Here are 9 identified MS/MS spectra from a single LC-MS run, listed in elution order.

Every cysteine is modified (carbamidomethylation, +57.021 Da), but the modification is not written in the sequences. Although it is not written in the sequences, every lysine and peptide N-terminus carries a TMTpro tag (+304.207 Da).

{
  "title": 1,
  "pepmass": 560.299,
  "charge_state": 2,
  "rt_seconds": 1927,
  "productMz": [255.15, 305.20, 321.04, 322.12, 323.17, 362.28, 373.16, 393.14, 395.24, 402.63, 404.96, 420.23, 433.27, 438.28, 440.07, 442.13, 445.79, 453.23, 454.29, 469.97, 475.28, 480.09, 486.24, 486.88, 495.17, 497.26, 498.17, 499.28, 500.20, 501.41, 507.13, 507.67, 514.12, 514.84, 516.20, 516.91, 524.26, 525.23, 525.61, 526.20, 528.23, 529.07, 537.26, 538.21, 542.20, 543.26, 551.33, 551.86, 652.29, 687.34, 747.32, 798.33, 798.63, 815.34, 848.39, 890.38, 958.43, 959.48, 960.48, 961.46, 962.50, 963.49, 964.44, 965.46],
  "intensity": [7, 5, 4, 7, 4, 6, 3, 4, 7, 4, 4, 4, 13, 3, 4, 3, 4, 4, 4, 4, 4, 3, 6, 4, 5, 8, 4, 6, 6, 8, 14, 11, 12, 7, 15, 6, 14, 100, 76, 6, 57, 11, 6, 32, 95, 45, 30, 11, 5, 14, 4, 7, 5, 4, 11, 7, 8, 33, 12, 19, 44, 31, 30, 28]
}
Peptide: GAPGCTPR
Match confidence: 0.90
Backbone bonds with an ion: 4 of 7
Matched peaks: {"y3": 373.16, "y6": 687.34, "b1": 362.28, "b2": 433.27, "b5": 747.32, "b6": 848.39, "y2-NH3": 255.15, "y4-NH3": 516.20, "precursor-H2O++": 551.33}

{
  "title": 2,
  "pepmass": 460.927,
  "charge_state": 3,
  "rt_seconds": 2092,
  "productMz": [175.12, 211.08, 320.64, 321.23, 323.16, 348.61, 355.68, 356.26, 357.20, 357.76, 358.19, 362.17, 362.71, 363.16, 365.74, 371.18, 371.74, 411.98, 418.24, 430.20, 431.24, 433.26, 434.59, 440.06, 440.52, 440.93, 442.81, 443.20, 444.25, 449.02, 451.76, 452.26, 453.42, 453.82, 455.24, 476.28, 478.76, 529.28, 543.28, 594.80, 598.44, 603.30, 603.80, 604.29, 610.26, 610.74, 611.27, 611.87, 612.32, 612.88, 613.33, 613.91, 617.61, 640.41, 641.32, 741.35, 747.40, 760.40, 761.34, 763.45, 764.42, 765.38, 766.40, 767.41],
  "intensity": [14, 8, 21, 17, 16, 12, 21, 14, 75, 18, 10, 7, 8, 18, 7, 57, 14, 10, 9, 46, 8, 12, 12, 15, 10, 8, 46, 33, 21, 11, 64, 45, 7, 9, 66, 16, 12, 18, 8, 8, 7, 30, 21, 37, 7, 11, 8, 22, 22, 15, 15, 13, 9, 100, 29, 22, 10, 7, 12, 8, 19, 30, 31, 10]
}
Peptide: GQNHPLPGTR
Match confidence: 0.99
Backbone bonds with an ion: 6 of 9
Matched peaks: {"y1": 175.12, "y4": 430.20, "y5": 543.28, "y6": 640.41, "y6++": 320.64, "b1": 362.17, "b3": 604.29, "b4": 741.35, "b4++": 371.18, "b6++": 476.28, "b9++": 603.80, "y7-NH3": 760.40, "b9-H2O++": 594.80, "precursor-H2O+++": 455.24, "y4 13C": 431.24, "y6 13C": 641.32}

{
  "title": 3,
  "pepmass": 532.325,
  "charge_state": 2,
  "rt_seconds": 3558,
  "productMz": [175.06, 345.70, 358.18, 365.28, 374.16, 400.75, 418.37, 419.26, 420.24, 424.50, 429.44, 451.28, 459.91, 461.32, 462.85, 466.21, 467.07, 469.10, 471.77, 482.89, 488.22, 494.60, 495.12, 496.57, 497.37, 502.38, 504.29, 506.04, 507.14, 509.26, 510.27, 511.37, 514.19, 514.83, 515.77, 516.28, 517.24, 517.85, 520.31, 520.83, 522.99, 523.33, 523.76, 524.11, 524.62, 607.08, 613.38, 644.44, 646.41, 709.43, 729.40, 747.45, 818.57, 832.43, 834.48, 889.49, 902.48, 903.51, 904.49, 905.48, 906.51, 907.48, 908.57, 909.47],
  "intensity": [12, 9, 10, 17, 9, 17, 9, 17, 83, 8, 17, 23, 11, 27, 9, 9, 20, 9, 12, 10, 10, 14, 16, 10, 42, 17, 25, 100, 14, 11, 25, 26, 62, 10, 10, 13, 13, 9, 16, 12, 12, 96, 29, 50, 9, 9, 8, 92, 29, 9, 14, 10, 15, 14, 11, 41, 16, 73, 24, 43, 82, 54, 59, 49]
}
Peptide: DLLTAAR
Match confidence: 0.90
Backbone bonds with an ion: 5 of 6
Matched peaks: {"y1": 175.06, "y4": 418.37, "y6": 644.44, "b1": 420.24, "b3": 646.41, "b4": 747.45, "b5": 818.57, "b6": 889.49, "b4-H2O": 729.40, "precursor-H2O++": 523.33}

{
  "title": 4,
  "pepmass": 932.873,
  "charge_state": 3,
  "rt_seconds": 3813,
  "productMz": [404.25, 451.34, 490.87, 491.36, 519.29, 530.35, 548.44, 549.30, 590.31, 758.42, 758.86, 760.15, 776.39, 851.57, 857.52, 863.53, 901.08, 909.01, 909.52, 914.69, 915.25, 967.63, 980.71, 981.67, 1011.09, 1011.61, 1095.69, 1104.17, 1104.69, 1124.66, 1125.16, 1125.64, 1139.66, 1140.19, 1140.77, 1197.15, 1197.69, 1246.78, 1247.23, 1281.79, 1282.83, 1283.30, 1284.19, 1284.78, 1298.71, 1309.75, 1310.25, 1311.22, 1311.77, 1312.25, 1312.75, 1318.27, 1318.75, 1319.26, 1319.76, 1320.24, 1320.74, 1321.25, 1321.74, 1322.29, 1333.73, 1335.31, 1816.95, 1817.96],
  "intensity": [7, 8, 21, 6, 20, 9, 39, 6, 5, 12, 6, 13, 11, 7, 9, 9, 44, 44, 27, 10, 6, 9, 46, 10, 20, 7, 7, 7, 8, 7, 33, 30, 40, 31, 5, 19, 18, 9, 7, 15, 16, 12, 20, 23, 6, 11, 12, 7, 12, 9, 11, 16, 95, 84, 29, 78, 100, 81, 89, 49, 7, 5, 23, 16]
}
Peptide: VDAWSGYKGEDKPK
Match confidence: 0.99
Backbone bonds with an ion: 11 of 13
Matched peaks: {"y1": 451.34, "y2": 548.44, "y3": 980.71, "y3++": 490.87, "y4": 1095.69, "y6": 1281.79, "y7++": 857.52, "y9++": 967.63, "y10++": 1011.09, "y11++": 1104.17, "y12++": 1139.66, "y12+++": 760.15, "y13++": 1197.15, "b1": 404.25, "b2": 519.29, "b3": 590.31, "b4": 776.39, "b5": 863.53, "b8++": 758.86, "b10++": 851.57, "b11": 1816.95, "b11++": 909.01, "b12++": 1125.16, "y2-H2O": 530.35, "a2": 491.36, "y2 13C": 549.30, "y3 13C": 981.67, "b11 13C": 1817.96}

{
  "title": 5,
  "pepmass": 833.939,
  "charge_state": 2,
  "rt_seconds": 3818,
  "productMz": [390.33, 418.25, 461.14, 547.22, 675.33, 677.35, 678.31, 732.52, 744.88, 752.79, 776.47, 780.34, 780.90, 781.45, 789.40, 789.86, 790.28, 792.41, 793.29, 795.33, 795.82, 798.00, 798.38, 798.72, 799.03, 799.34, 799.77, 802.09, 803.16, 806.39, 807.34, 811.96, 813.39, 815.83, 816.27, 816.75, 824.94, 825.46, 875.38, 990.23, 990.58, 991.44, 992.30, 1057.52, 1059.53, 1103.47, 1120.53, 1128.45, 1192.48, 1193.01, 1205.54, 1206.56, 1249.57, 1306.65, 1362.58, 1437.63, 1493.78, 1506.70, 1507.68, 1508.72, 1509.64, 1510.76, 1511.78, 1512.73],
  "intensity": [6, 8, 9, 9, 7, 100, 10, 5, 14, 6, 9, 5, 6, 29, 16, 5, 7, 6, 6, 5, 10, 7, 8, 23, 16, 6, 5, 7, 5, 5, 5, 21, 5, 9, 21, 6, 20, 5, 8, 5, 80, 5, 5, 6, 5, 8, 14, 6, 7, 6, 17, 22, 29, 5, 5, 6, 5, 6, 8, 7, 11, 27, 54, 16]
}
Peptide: IEQTVDGGTTWR
Match confidence: 0.99
Backbone bonds with an ion: 8 of 11
Matched peaks: {"y6": 677.35, "y7": 792.41, "y10": 1120.53, "y11": 1249.57, "b1": 418.25, "b2": 547.22, "b3": 675.33, "b4": 776.47, "b5": 875.38, "b6": 990.58, "b9": 1205.54, "b10": 1306.65, "y10-NH3": 1103.47, "a1": 390.33, "precursor-H2O++": 824.94, "y6 13C": 678.31, "b6 13C": 991.44}

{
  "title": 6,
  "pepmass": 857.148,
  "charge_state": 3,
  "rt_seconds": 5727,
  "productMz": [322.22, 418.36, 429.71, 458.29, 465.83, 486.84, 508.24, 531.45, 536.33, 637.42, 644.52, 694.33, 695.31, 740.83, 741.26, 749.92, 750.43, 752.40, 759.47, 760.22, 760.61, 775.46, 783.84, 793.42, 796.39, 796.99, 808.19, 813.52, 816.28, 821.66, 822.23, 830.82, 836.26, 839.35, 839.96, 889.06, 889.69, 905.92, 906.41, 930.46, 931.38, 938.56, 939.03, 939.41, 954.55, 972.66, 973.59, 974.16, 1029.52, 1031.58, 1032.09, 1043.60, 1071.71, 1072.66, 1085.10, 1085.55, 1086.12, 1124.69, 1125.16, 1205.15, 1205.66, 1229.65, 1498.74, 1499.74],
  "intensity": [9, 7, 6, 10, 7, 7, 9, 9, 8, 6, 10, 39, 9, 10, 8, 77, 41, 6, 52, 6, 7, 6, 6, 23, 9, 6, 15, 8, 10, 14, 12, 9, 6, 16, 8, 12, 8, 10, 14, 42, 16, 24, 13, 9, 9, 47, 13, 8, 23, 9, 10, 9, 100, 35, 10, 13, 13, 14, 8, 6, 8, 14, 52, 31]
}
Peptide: LILDVGGVPTASLVHVGEGEFR
Match confidence: 0.99
Backbone bonds with an ion: 15 of 21
Matched peaks: {"y2": 322.22, "y4": 508.24, "y5": 637.42, "y6": 694.33, "y7": 793.42, "y8": 930.46, "y8++": 465.83, "y9": 1029.52, "y11": 1229.65, "y14": 1498.74, "y14++": 749.92, "y18++": 906.41, "b1": 418.36, "b2": 531.45, "b3": 644.52, "b4": 759.47, "b6++": 458.29, "b7": 972.66, "b7++": 486.84, "b8": 1071.71, "b8++": 536.33, "b15++": 889.06, "b16++": 938.56, "b18++": 1032.09, "y7-H2O": 775.46, "y19-H2O++ or b7-H2O": 954.55, "b20++ or y10-H2O": 1124.69, "y6 13C": 695.31, "y8 13C": 931.38, "b7 13C": 973.59, "b8 13C": 1072.66, "y14 13C": 1499.74}

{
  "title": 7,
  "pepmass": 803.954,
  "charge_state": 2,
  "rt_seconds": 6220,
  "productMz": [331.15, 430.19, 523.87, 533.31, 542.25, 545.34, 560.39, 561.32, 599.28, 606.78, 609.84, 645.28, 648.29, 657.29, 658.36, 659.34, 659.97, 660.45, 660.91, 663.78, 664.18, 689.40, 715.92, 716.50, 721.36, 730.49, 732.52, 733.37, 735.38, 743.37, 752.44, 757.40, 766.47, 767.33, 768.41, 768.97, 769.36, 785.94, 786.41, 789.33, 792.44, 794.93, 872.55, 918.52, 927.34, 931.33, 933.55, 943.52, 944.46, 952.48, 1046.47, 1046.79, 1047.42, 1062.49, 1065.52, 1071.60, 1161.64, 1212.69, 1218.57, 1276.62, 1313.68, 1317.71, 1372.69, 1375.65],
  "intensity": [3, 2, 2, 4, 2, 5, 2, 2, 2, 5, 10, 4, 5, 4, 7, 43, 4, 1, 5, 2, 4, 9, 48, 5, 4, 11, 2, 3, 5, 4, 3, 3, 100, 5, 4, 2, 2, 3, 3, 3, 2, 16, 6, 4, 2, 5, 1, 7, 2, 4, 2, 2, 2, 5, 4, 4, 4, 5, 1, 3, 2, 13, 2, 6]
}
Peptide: AAIEPFLDGVLTG
Match confidence: 0.90
Backbone bonds with an ion: 7 of 12
Matched peaks: {"y6": 561.32, "y9": 918.52, "b3": 560.39, "b4": 689.40, "b5": 786.41, "b6": 933.55, "b7": 1046.79, "b8": 1161.64, "b10": 1317.71, "precursor-H2O++": 794.93}

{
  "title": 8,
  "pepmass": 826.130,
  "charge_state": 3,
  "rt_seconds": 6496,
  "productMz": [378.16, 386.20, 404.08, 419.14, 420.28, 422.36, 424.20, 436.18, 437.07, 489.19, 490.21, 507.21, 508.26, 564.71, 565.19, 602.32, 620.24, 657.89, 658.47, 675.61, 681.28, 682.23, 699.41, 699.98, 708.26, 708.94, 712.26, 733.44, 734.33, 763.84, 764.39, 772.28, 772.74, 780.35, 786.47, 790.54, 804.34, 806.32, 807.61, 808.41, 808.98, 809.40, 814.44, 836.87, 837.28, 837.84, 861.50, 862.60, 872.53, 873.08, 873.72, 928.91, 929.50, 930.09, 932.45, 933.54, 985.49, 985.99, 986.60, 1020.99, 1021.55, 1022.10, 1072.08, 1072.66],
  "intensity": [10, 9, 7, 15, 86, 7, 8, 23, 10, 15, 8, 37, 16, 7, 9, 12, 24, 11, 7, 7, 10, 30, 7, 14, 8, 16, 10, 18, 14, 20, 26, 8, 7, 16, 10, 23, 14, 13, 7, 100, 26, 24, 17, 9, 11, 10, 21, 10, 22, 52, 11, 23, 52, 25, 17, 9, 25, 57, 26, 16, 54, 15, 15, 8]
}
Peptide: ALVVVTAGLDATEAGALLATCR
Match confidence: 0.90
Backbone bonds with an ion: 9 of 21
Matched peaks: {"y3": 436.18, "y4": 507.21, "y5": 620.24, "y6": 733.44, "y7": 804.34, "y8": 861.50, "y9": 932.45, "b11++": 657.89, "b14++": 808.41, "b16++": 872.53, "b17++": 929.50, "b19++": 1021.55, "b20++": 1072.08, "y3-NH3": 419.14, "y5-H2O": 602.32, "b12-H2O++": 699.41, "y4-H2O or b2": 489.19, "b15++ or y17-H2O++": 836.87, "b18++ or y20-H2O++": 985.49, "y4 13C": 508.26, "y8 13C": 862.60, "y9 13C": 933.54}

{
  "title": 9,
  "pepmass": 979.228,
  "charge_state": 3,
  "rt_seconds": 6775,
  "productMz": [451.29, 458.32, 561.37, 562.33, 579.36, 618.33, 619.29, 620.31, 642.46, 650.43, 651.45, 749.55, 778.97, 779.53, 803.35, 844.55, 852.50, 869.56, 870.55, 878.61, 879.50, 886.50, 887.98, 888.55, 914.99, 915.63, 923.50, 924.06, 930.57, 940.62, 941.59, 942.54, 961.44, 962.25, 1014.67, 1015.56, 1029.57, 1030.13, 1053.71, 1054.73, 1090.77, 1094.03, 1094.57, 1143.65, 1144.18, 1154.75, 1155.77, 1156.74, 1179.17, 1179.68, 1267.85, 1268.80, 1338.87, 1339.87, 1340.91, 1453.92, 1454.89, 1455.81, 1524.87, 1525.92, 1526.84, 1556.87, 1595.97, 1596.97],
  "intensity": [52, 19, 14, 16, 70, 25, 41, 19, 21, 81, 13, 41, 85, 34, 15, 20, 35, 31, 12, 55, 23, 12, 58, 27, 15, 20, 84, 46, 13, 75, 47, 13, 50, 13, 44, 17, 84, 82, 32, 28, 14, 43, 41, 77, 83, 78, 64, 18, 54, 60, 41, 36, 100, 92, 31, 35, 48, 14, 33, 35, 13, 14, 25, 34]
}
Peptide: ILAELAVNDQNAFAALVEVAQK
Match confidence: 0.90
Backbone bonds with an ion: 12 of 21
Matched peaks: {"y1": 451.29, "y2": 579.36, "y3": 650.43, "y4": 749.55, "y5": 878.61, "y7": 1090.77, "y15++": 961.44, "b5": 844.55, "b6": 915.63, "b6++": 458.32, "b7": 1014.67, "b12": 1556.87, "b12++": 778.97, "b13++": 852.50, "b14++": 887.98, "b15++": 923.50, "b17++": 1029.57, "b18++": 1094.03, "b19++": 1143.65, "b20++": 1179.17, "y2-H2O": 561.37, "y2-NH3": 562.33, "b15-H2O++ or b15-NH3++": 914.99, "y3 13C": 651.45, "y5 13C": 879.50, "b7 13C": 1015.56}

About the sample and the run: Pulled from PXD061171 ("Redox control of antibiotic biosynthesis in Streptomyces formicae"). The sample originates from Streptomyces formicae. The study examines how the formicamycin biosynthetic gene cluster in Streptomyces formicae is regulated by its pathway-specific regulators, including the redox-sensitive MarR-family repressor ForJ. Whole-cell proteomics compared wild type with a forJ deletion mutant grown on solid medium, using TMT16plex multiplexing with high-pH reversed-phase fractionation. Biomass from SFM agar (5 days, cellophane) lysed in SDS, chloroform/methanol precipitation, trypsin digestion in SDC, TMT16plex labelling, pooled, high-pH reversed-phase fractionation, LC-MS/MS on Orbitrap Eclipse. Experimental condition: material: whole-cell biomass; medium: SFM agar; time: 5 days growth. Proteins were subjected to digestion with trypsin. The measurements used Orbitrap Eclipse as the mass spectrometer and CID for fragmentation. Expect fragment mass errors of up to 0.5 m/z.